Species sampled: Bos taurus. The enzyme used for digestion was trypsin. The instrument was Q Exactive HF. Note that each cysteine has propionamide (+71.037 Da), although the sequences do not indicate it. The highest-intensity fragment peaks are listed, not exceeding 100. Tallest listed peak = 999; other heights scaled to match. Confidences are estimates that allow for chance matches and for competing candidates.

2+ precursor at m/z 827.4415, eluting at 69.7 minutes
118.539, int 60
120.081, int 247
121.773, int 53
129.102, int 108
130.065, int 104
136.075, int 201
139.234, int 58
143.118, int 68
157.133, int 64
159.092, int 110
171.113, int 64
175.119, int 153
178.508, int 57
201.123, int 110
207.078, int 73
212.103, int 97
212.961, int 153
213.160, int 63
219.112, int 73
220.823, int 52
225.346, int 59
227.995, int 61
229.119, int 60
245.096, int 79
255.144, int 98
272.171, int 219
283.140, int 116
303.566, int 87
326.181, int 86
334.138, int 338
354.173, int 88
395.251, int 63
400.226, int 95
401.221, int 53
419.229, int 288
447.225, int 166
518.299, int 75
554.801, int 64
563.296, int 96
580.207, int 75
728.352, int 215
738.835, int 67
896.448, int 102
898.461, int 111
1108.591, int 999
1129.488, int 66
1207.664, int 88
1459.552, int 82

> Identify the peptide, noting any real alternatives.
FADIVPLGLPHMTSR 99%

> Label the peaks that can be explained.
175.119 is y(1); 728.352 is y(6); 898.461 is y(8); 1108.591 is y(10); 554.801 is y(10) 2+; 1207.664 is y(11); 219.112 is b(2); 334.138 is b(3); 447.225 is b(4); 419.229 is a(4); 143.118 is internal LG-CO; 171.113 is internal LG; 201.123 is internal DI-CO; 213.160 is internal IV; 229.119 is internal DI; 120.081 is immonium F